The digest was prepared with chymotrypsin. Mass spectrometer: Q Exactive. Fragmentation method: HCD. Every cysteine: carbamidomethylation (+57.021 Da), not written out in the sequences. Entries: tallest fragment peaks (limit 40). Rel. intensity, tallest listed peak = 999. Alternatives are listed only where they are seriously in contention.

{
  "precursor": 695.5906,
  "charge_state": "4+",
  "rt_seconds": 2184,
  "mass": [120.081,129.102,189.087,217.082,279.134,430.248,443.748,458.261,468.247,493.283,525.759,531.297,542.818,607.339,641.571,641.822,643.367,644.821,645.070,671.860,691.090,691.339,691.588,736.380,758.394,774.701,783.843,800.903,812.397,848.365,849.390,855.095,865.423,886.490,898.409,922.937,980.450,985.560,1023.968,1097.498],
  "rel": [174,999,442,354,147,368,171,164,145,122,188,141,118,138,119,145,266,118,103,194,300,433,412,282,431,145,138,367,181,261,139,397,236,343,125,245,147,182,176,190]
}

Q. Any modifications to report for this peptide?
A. Modifications to report: none.

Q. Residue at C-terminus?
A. Tryptophan, symbol W.

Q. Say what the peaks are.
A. y3 +PKW = 430.248, y5 +GR = 643.367, y6 +D = 758.394, y7 +K = 886.490, y7^2 = 443.748, y8 +V = 985.560, y8^2 = 493.283, y9^2 +V = 542.818, y10^2 +E = 607.339, y11^2 +E = 671.860, y12^2 +E = 736.380, y13^2 +E = 800.903, y14^2 +E = 865.423, y15^2 +D = 922.937, y16^2 +D = 980.450, y17^2 +S = 1023.968, y19^3 +KF = 774.701, y20^3 +L = 812.397, y21^3 +K = 855.095, y21^4 = 641.571, b2 +SE = 217.082, b4 +KL = 458.261, b8^2 = 468.247, b9^2 +D = 525.759, b13^2 = 783.843, b14^2 +E = 848.365, b19^2 = 1097.498, a2 = 189.087, prec-H2O^4 = 691.090, prec-NH3^4 = 691.339, Imm-F = 120.081, y21^4 13C = 641.822, prec-NH3^4 13C = 691.588

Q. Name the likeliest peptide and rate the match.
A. SEKLKFSDDEEEEEVVKDGRPKW
Assignment confidence: 99%